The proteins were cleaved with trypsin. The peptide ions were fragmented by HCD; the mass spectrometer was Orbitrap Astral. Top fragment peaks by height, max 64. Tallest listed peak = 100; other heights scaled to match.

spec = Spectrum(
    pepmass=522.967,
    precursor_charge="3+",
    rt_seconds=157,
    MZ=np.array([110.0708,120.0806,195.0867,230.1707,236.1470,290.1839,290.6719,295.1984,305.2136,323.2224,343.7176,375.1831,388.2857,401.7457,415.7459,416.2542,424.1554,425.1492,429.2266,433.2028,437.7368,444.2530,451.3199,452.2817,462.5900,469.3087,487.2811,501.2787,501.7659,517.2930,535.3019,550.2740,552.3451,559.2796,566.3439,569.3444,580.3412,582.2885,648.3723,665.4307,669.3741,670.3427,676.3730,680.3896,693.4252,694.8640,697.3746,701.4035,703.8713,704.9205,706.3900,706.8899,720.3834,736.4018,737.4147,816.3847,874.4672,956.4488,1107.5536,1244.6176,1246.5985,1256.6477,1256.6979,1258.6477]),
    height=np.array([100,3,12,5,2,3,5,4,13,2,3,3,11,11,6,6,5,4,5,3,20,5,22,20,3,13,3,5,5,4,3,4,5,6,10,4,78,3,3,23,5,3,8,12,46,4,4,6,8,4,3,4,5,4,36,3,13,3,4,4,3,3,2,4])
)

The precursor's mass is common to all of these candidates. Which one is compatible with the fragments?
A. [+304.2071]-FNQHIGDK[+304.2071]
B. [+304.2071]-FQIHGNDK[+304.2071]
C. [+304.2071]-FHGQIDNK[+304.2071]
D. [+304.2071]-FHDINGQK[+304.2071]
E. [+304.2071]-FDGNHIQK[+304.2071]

B; [+304.2071]-FQIHGNDK[+304.2071]. Matched fragment ions of the b and y series: 4 for A, 12 for B, 5 for C, 2 for D and 2 for E.

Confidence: very strong, 99%
Assignments: immonium H (110.0708); immonium F (120.0806); HG internal (195.0867); whole tag (305.2136); b4^2+ (415.7459); HGND internal (424.1554); y5-NH3^2+ (429.2266); y5^2+ (437.7368); b5^2+ (444.2530); y1 (451.3199); b1 (452.2817); b6^2+ (501.2787); precursor-NH3^3+ (517.2930); b7-NH3^2+ (550.2740); a2 (552.3451); y2 (566.3439); b2 (580.3412); a3 (665.4307); y3 (680.3896); b3 (693.4252); y4-NH3 (720.3834); y4 (737.4147); y5 (874.4672)